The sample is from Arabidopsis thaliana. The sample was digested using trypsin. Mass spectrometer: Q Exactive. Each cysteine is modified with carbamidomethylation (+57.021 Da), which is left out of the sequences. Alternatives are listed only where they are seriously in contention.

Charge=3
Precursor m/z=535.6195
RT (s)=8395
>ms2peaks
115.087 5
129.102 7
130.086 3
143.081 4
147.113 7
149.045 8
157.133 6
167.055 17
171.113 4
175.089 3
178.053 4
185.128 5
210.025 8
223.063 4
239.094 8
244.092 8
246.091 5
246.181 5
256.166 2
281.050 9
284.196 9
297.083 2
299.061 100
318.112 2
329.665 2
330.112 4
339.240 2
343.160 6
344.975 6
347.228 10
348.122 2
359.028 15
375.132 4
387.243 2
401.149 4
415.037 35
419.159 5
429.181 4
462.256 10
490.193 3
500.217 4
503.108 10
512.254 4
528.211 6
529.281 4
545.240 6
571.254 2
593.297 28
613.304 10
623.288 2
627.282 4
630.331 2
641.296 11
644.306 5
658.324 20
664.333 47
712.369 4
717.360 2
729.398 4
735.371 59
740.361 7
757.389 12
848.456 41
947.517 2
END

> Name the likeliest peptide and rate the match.
IGLMNEVLAAMDTVK (99%)

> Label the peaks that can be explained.
y7+ (735.37) | y6+ (664.33) | y8+ (848.46) | y5+ (593.30) | b6+ (658.32) | b7+ (757.39) | b6-NH3+ (641.30) | y4+ (462.26) | y3+ (347.23) | b3+ (284.20) | int NE (244.09) | y1-H2O+ (129.10) | y1+ (147.11) | b7-NH3+ (740.36) | int NEV (343.16) | int LA-CO (157.13) | y2+ (246.18) | int LA (185.13) | int AA-CO (115.09) | int MN (246.09) | int AMDT (419.16) | int MNE (375.13) | int AA (143.08) | b5+ (529.28) | int MDT-H2O (330.11) | b2+ (171.11) | a7+ (729.40) | b5-NH3+ (512.25) | y1-NH3+ (130.09) | int AMD (318.11) | int LAA (256.17) | int MDT (348.12) | y7-H2O+ (717.36) | y9+ (947.52) | a6+ (630.33)